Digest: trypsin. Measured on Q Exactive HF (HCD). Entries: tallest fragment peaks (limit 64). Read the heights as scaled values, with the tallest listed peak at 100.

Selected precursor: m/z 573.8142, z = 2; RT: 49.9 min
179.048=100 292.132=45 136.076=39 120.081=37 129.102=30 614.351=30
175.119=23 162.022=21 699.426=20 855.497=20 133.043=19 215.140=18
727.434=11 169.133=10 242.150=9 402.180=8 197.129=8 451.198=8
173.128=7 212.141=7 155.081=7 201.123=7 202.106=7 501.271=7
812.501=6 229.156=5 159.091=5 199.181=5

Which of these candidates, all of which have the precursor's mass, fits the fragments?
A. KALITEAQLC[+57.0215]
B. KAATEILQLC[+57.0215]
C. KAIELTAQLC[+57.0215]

It's B: KAATEILQLC[+57.0215].

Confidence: confident, 99%
Peak identities:
133.043: immonium C(cam)
179.048: y1
242.150: int LQ
292.132: y2
402.180: y3-18
501.271: b5
614.351: b6
727.434: b7
855.497: b8